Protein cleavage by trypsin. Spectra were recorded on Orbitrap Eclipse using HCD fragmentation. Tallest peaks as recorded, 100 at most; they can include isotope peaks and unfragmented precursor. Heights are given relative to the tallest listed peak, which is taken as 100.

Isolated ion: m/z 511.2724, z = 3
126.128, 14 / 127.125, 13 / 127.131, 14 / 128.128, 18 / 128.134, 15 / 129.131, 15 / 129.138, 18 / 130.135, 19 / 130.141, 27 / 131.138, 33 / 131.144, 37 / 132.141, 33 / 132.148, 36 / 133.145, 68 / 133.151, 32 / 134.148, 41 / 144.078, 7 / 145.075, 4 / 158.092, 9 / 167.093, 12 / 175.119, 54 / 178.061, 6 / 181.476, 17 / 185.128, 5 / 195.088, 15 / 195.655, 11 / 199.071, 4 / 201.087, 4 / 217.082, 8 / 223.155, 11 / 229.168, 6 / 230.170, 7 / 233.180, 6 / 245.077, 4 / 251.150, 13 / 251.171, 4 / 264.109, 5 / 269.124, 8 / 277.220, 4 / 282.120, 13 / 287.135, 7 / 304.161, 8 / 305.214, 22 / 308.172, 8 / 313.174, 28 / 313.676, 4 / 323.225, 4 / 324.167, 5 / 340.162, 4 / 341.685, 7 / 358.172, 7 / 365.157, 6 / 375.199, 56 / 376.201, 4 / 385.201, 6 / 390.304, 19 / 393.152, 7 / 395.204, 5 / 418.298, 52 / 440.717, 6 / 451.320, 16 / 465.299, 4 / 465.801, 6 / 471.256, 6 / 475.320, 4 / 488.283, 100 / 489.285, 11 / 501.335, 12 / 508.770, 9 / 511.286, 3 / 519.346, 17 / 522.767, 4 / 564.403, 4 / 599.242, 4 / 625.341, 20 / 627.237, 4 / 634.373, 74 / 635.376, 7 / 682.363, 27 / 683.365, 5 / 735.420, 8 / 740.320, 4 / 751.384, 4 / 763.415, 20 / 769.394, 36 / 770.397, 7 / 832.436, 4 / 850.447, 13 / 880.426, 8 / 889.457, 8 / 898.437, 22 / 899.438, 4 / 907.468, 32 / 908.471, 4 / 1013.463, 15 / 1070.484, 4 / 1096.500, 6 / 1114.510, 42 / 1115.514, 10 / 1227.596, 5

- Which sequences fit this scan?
  1) (+304.21)-ITDESGHLAER: 0.99

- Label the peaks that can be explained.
  175.119 → y1
304.161 → y2
375.199 → y3
488.283 → y4
625.341 → y5
313.174 → y5^2+
682.363 → y6
341.685 → y6^2+
769.394 → y7
385.201 → y7^2+
898.437 → y8
1013.463 → y9
1114.510 → y10
418.298 → b1
519.346 → b2
634.373 → b3
763.415 → b4
850.447 → b5
907.468 → b6
522.767 → b7^2+
158.092 → y1-17
287.135 → y2-17
358.172 → y3-17
471.256 → y4-17
751.384 → y7-18
880.426 → y8-18
440.717 → y8-18^2+
1096.500 → y10-18
501.335 → b2-18
832.436 → b5-18
889.457 → b6-18
390.304 → a1
735.420 → a4
167.093 → int. GH-28
185.128 → int. LA
195.088 → int. GH
199.071 → int. TD-18
201.087 → int. AE
217.082 → int. TD
223.155 → int. HL-28
245.077 → int. DE
251.150 → int. HL
264.109 → int. SGH-18
282.120 → int. SGH
308.172 → int. GHL
395.204 → int. SGHL
305.214 → cleaved tag
126.128 → tag reporter
127.125 → tag reporter
127.131 → tag reporter
128.128 → tag reporter
128.134 → tag reporter
129.131 → tag reporter
129.138 → tag reporter
130.135 → tag reporter
130.141 → tag reporter
131.138 → tag reporter
131.144 → tag reporter
132.141 → tag reporter
132.148 → tag reporter
133.145 → tag reporter
133.151 → tag reporter
134.148 → tag reporter
313.676 → y5^2+ isotope
376.201 → y3 isotope
489.285 → y4 isotope
635.376 → b3 isotope
683.365 → y6 isotope
770.397 → y7 isotope
899.438 → y8 isotope
908.471 → b6 isotope
1115.514 → y10 isotope

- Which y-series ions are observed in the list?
  y1, y2, y3, y4, y5, y6, y7, y8, y9 and y10.